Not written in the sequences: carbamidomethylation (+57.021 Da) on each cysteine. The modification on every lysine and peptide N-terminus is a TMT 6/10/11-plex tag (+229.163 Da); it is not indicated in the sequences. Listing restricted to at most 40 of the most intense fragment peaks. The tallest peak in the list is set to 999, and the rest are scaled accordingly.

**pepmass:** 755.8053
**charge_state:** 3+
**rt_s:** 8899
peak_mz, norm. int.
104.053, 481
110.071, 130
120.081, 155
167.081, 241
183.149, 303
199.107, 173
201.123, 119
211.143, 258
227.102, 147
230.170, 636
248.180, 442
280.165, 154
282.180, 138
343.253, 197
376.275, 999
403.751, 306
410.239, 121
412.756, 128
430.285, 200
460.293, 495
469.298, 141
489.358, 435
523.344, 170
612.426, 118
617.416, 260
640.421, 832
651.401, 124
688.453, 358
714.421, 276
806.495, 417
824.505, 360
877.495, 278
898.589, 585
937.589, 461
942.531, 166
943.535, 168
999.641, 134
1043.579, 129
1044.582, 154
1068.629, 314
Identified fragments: 376.28 is y1, 489.36 is y2, 617.42 is y3, 688.45 is y4, 898.59 is y6, 999.64 is y7, 343.25 is b1, 430.29 is b2, 640.42 is b4, 824.51 is b6, 937.59 is b7, 1068.63 is b8, 806.50 is b6-H2O, 612.43 is a4, 183.15 is PL-CO internal, 199.11 is TP internal, 201.12 is SL internal, 211.14 is PL internal, 282.18 is PLA internal, 410.24 is PLAQ internal, 104.05 is immonium M, 230.17 is cleaved tag
Candidate peptides:
* LSPLPSLMVVTPLAQIK	secure
Mass error: -0.3 ppm; Matched intensity: 67%; Bonds covered: 12 of 16; Protein's organism: Mus musculus

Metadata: Organism(s): Mus musculus. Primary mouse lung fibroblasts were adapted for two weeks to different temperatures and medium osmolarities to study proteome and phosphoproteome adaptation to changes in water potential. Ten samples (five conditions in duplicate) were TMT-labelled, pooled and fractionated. Sample conditions: material: primary lung fibroblasts; tmt channels: control, hypoosmotic, hyperosmotic, low temperature, high temperature (duplicates) mixed in one run. Proteolysis: trypsin. The peptide ions were fragmented by HCD; the mass spectrometer was Q Exactive.